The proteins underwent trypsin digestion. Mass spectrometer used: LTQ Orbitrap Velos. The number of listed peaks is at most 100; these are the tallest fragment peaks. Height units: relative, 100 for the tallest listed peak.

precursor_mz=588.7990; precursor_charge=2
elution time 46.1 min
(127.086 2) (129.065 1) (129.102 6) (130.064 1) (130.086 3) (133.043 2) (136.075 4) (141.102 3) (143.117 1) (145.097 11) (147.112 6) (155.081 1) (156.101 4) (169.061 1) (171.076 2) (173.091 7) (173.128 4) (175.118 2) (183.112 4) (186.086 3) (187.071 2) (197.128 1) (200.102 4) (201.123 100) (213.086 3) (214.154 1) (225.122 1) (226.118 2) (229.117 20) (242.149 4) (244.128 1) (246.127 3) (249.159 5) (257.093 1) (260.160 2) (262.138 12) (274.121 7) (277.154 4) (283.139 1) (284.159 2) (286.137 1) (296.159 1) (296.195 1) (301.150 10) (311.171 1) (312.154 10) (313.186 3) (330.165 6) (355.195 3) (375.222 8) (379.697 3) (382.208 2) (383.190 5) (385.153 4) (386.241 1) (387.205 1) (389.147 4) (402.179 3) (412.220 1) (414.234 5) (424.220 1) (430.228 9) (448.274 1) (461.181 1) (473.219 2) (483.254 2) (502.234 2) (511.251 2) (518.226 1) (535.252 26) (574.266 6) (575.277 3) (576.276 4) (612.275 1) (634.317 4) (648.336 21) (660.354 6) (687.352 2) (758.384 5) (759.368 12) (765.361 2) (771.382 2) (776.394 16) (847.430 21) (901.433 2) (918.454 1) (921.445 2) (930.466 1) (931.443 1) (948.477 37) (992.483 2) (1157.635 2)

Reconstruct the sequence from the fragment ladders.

The precursor at m/z 588.7990, charge 2+, has a neutral mass of 1175.583 Da.

y series, read from the C-terminus, starting from water plus a proton (19.018):
y1 147.112: +128.094 = K
y2 262.138: +115.026 = D
y3 375.222: +113.084 = L/I
y4 535.252: +160.030 = C(+57.02)
y5 648.336: +113.084 = L/I
y6 776.394: +128.058 = Q
y7 847.430: +71.036 = A
y8 948.477: +101.047 = T
From the final y ion to the full peptide (MH+): 228.11 = a gap, perhaps D + L/I, or E + V

Here is the b series, read from the N-terminus and starting from a proton (1.007):
b2 229.117: +228.110 = a gap, perhaps D + L/I, or E + V, or M + P
b3 330.165: +101.048 = T

These steps get as far as <228.110>TAQLC(cam)LDK, leaving the gaps open. Leu and Ile weigh the same, so both are written L.

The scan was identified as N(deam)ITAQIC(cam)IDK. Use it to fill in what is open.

The gap of 228.110 is N(deam)I, calculated 228.111.
The peptide's calculated mass is 1175.586 Da.

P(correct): 98%
Ion assignments:
- y1 +K, 147.11
- y2 +D, 262.14
- y3 +I, 375.22
- y4 +C(cam), 535.25
- y5 +I, 648.34
- y6 +Q, 776.39
- y7 +A, 847.43
- y7^2+, 424.22
- y8 +T, 948.48
- b2 +N(deam)I, 229.12
- b3 +T, 330.17
- y1-18, 129.10
- y1-17, 130.09
- y2-18, 244.13
- y4-17, 518.23
- y6-18, 758.38
- y6-17, 759.37
- y6-18^2+, 379.70
- y8-18, 930.47
- y8-17, 931.44
- b3-18, 312.15
- b4-18, 383.19
- b5-18, 511.25
- a2, 201.12
- TA-28 internal, 145.10
- TA-18 internal, 155.08
- TA internal, 173.09
- AQ internal, 200.10
- QI-28 internal, 214.15
- QI internal, 242.15
- IC(cam)-28 internal, 246.13
- IC(cam) internal, 274.12
- TAQ-18 internal, 283.14
- TAQ internal, 301.15
- AQI internal, 313.19
- IC(cam)I internal, 387.21
- C(cam)ID internal, 389.15
- QIC(cam) internal, 402.18
- ITAQ internal, 414.23
- AQIC(cam) internal, 473.22
- IC(cam)ID internal, 502.23
- imm(C(cam)), 133.04